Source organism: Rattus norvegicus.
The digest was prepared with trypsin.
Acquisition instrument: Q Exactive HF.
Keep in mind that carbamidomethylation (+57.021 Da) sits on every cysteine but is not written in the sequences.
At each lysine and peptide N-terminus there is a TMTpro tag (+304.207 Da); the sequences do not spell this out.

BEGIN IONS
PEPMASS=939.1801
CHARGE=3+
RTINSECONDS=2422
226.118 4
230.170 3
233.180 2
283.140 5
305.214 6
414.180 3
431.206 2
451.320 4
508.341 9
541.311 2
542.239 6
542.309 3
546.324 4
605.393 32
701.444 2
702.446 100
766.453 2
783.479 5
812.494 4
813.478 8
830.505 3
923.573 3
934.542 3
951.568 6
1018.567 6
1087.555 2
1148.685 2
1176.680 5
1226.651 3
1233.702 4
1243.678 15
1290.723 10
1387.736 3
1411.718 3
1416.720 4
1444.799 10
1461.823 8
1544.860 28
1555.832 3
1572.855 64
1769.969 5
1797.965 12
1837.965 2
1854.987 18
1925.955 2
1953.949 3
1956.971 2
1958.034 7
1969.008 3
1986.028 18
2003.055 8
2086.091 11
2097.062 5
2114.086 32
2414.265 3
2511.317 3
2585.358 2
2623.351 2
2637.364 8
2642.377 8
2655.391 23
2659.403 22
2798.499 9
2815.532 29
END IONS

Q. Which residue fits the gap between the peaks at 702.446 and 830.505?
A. Observed 128.059, residue mass 128.059, matched to glutamine (Q).

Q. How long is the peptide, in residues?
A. The peptide has 22 residues.

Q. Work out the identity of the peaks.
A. 226.118 (int(PQ)), 283.140 (int(PQG)), 305.214 (cleaved tag), 414.180 (int(PQGM)), 451.320 (y1), 508.341 (y2), 542.239 (int(PQGMQ)), 605.393 (y3), 702.446 (y4), 766.453 (b4-NH3), 783.479 (b4), 813.478 (y5-NH3), 830.505 (y5), 923.573 (a6), 934.542 (b6-NH3), 951.568 (b6), 1018.567 (y7), 1148.685 (a8), 1176.680 (b8), 1226.651 (y9-NH3), 1233.702 (b9), 1243.678 (y9), 1290.723 (b10), 1444.799 (b12), 1544.860 (a13), 1555.832 (b13-NH3), 1572.855 (b13), 1769.969 (a15), 1797.965 (b15), 1837.965 (b16-NH3), 1854.987 (b16), 1958.034 (a17), 1969.008 (b17-NH3), 1986.028 (b17), 2086.091 (a18), 2097.062 (b18-NH3), 2114.086 (b18), 2414.265 (y21), 2815.532 (precursor)

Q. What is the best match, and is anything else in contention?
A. PPQRPAPQGGPGQPQGMQPPGK
Confidence: 0.99

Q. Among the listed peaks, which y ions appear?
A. y1, y2, y3, y4, y5, y7, y9 and y21.

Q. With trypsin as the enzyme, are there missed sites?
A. The peptide contains none.

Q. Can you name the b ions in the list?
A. b4, b6, b8, b9, b10, b12, b13, b15, b16, b17 and b18.

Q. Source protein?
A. Synapsin-2 (Syn2, Q63537), residues 450 to 471.